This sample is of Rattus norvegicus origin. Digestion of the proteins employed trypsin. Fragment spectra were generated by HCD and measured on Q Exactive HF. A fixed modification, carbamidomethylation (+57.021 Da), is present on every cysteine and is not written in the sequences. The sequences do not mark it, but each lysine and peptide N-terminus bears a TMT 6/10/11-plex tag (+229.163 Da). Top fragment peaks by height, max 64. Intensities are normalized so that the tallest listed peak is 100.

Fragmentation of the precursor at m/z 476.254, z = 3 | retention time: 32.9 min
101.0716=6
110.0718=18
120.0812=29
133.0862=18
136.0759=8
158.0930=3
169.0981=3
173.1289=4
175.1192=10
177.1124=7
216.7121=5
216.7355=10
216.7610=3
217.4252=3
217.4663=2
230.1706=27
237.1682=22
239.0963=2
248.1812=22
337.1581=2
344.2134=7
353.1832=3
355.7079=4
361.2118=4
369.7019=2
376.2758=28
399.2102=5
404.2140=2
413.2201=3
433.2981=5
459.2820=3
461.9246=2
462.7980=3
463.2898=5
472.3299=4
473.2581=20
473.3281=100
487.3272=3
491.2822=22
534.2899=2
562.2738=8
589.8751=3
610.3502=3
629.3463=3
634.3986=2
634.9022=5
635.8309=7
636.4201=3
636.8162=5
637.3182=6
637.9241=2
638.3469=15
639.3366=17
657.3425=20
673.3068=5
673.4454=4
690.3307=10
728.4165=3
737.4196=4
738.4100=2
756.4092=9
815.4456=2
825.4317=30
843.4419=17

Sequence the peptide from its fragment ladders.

The precursor's neutral mass is 1425.740 Da, given m/z 476.254 and charge 3+.

y series, C-terminal residue first, counted from water plus a proton (19.018):
y1 175.1192: +156.1014 = R
y3 399.2102: +224.0910 = a gap, perhaps H + S
y4 562.2738: +163.0636 = Y
y5 690.3307: +128.0569 = Q
MH+ exceeds the last y ion by 736.42, corresponding to an open gap

b series, N-terminal residue first, counted from a proton (1.007):
b1 344.2134: +343.2061 = N with the terminal +229.16
b2 491.2822: +147.0688 = F
b3 638.3469: +147.0647 = F
b4 737.4196: +99.0727 = V

Result: NFFVQY{224.0910}R, incomplete where a mass is shown.

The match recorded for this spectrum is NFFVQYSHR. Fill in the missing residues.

224.0910 Da is SH, whose residues add up to 224.091.
Whole peptide: calculated 1425.736 Da, measured 1425.740.

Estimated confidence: very high
Explained peaks: 101.07: imm Q, 110.07: imm H, 120.08: imm F, 136.08: imm Y, 158.09: y1-NH3, 175.12: y1, 230.17: tag ion, 337.16: y5-NH3++, 344.21: b1, 399.21: y3, 463.29: a2, 491.28: b2, 562.27: y4, 610.35: a3, 638.35: b3, 673.31: y5-NH3, 690.33: y5, 737.42: b4